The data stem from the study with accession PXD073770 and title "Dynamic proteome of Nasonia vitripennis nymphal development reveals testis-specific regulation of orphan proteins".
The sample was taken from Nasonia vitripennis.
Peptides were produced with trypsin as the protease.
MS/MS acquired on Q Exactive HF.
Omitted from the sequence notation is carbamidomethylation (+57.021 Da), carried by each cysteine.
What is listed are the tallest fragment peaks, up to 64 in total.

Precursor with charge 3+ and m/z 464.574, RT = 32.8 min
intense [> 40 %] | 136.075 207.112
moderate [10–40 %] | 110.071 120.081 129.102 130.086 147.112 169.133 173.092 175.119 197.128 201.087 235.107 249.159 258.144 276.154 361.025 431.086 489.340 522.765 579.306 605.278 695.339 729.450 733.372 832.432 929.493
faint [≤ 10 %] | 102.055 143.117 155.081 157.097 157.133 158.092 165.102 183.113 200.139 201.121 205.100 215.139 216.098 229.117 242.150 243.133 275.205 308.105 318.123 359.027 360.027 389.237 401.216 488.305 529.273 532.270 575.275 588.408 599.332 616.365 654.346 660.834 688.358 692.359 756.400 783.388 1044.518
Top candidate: AYIDPVKAEEEK (99%)
Elemental formula: C62H98N14O22; Calculated mass: 1390.6980 Da; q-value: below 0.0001; Source protein: Stress-induced-phosphoprotein 1 (100119701, A0A7M7G5E0); Protein's organism: Nasonia vitripennis
Fragment matches: immonium E = 102.06, y1-H2O = 129.10, y1-NH3 = 130.09, immonium Y = 136.08, y1 = 147.11, int PV-CO = 169.13, int AE-CO = 173.09, int PV = 197.13, int KA = 200.14, int AE = 201.09, int ID-CO = 201.12, a2 = 207.11, int ID = 229.12, b2 = 235.11, y2-H2O = 258.14, y2 = 276.15, y9 2+ = 522.77, y10 2+ = 579.31, y5 = 605.28, int PVKAEE = 654.35, y11 2+ = 660.83, y6 = 733.37, y7 = 832.43, y8 = 929.49, y9 = 1044.52